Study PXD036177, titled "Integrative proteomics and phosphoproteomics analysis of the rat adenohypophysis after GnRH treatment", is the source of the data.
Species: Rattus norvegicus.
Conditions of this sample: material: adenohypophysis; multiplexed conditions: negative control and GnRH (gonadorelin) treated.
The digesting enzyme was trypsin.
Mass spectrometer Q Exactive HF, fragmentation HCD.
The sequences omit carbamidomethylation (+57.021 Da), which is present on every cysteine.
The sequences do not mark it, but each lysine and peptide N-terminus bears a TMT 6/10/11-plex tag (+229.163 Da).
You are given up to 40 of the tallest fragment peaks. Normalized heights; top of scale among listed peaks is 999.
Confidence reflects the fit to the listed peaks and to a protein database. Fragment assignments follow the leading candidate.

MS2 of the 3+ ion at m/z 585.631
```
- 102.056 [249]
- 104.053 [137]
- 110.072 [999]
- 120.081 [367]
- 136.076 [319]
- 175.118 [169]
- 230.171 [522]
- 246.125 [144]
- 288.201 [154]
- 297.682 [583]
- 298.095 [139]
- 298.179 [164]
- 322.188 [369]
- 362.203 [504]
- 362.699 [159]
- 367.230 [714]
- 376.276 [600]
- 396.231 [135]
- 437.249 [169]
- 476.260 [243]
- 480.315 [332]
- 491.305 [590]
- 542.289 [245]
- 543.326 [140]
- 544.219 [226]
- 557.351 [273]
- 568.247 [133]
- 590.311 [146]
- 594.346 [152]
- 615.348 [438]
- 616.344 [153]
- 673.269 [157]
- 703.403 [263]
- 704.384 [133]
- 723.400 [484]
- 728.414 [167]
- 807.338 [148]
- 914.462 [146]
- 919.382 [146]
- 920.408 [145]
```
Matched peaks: 102.056 is immonium E, 110.072 is immonium H, 120.081 is immonium F, 230.171 is tag ion, 297.682 is b3++, 298.095 is internal HC, 362.203 is b4++, 367.230 is b1, 476.260 is b6++, 480.315 is b2, 544.219 is y4, 723.400 is b4
Proposed peptide: HLNEIDLFHCID, 99%
Mods: only the fixed ones | Molecular formula: C75[13C]4H120N19[15N]O23S | Matched intensity: 47% | Precursor neutral mass: 1753.871 Da | Termini: one end was not made by the enzyme | Order not fixed by the main ion series: I5-D6, L7-F8, H9-D12